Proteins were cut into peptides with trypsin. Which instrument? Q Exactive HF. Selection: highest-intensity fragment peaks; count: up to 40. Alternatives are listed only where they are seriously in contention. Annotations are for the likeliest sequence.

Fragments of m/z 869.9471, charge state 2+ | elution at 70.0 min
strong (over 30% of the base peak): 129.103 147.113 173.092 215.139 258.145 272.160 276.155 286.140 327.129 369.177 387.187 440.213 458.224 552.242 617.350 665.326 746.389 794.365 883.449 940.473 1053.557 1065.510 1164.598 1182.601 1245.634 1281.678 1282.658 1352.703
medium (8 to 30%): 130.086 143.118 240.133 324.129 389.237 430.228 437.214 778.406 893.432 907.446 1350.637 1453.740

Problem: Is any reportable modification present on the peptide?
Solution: No.

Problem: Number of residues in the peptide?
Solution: A total of 16 residues.

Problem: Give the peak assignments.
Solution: 147.113 [y1]; 276.155 [y2]; 389.237 [y3]; 617.350 [y5]; 746.389 [y6]; 883.449 [y7]; 940.473 [y8]; 1053.557 [y9]; 1182.601 [y10]; 1281.678 [y11]; 1352.703 [y12]; 1453.740 [y13]; 286.140 [b3]; 387.187 [b4]; 458.224 [b5]; 129.103 [y1-H2O]; 130.086 [y1-NH3]; 1164.598 [y10-H2O]; 369.177 [b4-H2O]; 440.213 [b5-H2O]; 258.145 [a3]; 430.228 [a5]; 173.092 [int. TA]; 215.139 [int. IT]; 272.160 [int. GIT]; 324.129 [int. GHE]; 437.214 [int. EIGH]

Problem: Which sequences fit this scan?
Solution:
#1 DGITAVEIGHELDIEK | 99%

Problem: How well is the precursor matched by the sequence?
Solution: The m/z calculates to 869.9465, so the error is +0.7 ppm.

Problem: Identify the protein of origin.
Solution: DNA-binding transcriptional regulator, MarR family (SAMN04488557_4022, A0A1I7NWH1, Hyphomicrobium facile), residues 68 to 83; it is shared, with other genes numbering 1.

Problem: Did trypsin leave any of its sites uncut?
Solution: No missed cleavages.

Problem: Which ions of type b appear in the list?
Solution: b3, b4 and b5.